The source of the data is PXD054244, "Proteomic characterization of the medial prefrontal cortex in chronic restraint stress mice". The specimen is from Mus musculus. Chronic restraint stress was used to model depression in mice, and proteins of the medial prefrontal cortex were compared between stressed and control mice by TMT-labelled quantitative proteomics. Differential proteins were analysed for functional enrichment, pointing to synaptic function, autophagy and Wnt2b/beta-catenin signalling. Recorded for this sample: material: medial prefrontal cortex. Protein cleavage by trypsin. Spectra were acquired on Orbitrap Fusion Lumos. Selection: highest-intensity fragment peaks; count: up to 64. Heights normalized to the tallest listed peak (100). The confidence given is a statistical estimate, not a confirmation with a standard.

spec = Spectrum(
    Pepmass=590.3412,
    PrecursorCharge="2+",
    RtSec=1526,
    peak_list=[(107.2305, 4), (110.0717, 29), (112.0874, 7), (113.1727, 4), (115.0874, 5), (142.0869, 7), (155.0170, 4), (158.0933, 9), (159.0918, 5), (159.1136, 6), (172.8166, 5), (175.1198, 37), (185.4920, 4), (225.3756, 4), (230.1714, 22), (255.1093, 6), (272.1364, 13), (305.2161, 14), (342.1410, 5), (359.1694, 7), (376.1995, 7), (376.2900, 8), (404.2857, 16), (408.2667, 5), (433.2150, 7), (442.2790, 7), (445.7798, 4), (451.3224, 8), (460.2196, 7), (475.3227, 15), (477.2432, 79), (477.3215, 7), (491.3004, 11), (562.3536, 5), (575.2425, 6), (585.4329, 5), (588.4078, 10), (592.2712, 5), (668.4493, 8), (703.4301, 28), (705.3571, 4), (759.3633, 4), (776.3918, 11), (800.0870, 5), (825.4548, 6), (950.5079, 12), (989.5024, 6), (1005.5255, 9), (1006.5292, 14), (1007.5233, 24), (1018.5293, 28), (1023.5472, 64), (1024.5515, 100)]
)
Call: [+304.2071]-VALDTSNR, probability 0.99
Modifications: a TMTpro tag on the N-terminus
Theoretical neutral mass: 1178.6580 Da
Error: +8.3 ppm
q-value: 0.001
Source protein: Teneurin-1 (Tenm1, Q9WTS4)
Species: Mus musculus
Peak annotations: 112.0874 imm(R-NH3), 158.0933 y1-NH3, 175.1198 y1, 272.1364 y2-NH3, 305.2161 tag ion, 359.1694 y3-NH3, 376.1995 y3, 376.2900 a1, 404.2857 b1, 460.2196 y4-NH3, 475.3227 b2, 477.2432 y4, 575.2425 y5-NH3, 588.4078 b3, 592.2712 y5, 703.4301 b4, 705.3571 y6, 759.3633 y7-NH3, 776.3918 y7